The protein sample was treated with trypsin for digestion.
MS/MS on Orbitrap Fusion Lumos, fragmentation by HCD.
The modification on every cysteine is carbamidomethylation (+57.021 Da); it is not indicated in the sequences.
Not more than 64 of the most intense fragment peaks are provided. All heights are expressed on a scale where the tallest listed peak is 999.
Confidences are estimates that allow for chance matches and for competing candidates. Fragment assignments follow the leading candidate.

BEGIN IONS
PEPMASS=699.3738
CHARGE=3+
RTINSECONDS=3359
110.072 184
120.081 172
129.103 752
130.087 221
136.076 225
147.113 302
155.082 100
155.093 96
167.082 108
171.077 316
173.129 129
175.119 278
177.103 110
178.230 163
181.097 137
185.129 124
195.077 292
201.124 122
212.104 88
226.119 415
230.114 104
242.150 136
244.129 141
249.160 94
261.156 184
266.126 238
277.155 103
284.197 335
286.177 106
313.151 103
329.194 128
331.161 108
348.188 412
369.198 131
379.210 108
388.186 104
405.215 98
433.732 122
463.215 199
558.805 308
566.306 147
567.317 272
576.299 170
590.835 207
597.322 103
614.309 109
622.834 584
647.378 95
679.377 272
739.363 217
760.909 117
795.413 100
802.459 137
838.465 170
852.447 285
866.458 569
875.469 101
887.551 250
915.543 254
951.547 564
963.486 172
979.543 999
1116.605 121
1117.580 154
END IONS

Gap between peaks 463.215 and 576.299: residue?
Between the peaks lies a gap of 113.084, matching leucine or isoleucine (L/I), for which the residue mass is 113.084.

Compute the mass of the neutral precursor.
2095.100 Da, the result of (m/z minus 1.00728) times 3.

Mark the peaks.
| m/z | ion |
|---|---|
| 110.072 | Imm-H |
| 129.103 | y1-H2O |
| 130.087 | y1-NH3 |
| 136.076 | Imm-Y |
| 147.113 | y1 |
| 181.097 | b2-CH4SO |
| 185.129 | int(AI) |
| 242.150 | int(QL) |
| 244.129 | y2-NH3 |
| 249.160 | int(LY-CO) |
| 261.156 | y2 |
| 266.126 | int(HQ) |
| 277.155 | int(LY) |
| 286.177 | int(TAI) |
| 331.161 | y3-NH3 |
| 348.188 | y3 |
| 379.210 | int(IHQ) |
| 405.215 | int(QLY) |
| 433.732 | b8++ |
| 463.215 | y4 |
| 558.805 | b10++ |
| 576.299 | y5 |
| 597.322 | b5 |
| 622.834 | b11++ |
| 679.377 | b12++ |
| 739.363 | y6 |
| 760.909 | b13++ |
| 795.413 | b7 |
| 802.459 | b8-CH4SO |
| 838.465 | a8 |
| 852.447 | y7 |
| 866.458 | b8 |
| 915.543 | b9-CH4SO |
| 951.547 | a9 |
| 963.486 | y8-NH3 |
| 979.543 | b9 |
| 1116.605 | b10 |

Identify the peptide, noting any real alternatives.
M(+15.99)PPRVPTAIHQLYLDSNK 0.99

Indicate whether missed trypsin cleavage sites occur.
1 missed, following R4.